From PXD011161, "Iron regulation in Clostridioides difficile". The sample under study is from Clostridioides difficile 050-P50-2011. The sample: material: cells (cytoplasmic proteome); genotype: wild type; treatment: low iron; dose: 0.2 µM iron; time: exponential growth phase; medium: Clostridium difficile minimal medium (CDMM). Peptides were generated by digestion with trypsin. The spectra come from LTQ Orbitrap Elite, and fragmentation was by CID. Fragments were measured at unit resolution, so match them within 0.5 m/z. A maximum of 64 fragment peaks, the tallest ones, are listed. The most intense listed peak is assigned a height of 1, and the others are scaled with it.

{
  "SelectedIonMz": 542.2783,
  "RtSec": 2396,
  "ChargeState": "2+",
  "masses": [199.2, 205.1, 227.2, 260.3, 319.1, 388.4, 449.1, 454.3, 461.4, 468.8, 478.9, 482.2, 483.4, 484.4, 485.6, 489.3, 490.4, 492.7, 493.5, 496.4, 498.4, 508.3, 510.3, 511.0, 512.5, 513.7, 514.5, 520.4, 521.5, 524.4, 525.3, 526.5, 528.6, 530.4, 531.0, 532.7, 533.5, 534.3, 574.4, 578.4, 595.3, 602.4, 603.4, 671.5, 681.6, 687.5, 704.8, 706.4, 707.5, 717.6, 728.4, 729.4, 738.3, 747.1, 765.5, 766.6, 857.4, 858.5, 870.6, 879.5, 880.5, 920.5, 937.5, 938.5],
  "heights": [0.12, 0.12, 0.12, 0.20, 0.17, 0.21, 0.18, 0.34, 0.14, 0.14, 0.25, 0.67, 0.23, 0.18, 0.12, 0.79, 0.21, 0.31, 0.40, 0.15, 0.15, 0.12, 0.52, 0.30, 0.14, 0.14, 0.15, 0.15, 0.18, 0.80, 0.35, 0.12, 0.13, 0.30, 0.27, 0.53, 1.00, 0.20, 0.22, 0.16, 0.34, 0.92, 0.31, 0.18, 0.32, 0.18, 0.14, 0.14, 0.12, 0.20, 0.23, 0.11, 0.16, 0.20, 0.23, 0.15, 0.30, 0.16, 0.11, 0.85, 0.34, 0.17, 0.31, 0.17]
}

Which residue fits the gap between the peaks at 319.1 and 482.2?
They sit 163.1 apart, and that matches tyrosine (Y) (residue mass 163.1).

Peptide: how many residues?
Residue count: 9.

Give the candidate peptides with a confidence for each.
GM(+15.99)NYLTQIK
Estimated confidence: almost certain, 99%

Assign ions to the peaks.
260.3 y2 +IK; 388.4 y3 +Q; 489.3 y4 +T; 602.4 y5 +L; 765.5 y6 +Y; 879.5 y7 +N; 205.1 b2 +GM(+15.99); 319.1 b3 +N; 482.2 b4 +Y; 595.3 b5 +L; 937.5 b8 +TQI; 533.5 prec-18^2; 483.4 b4 iso1; 490.4 y4 iso1; 603.4 y5 iso1; 766.6 y6 iso1; 880.5 y7 iso1; 938.5 b8 iso1

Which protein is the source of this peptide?
5-bromo-4-chloroindolyl phosphate hydrolysis family protein (KRQ00_001076, A0A9P3WSB0), residues 174 to 182 (shared; other genes: 3).

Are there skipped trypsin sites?
Zero.

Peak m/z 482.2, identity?
The identity of the m/z 482.2 peak is b4: the first 4 residues (GMNY), charge 1+.

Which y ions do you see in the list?
y2, y3, y4, y5, y6 and y7.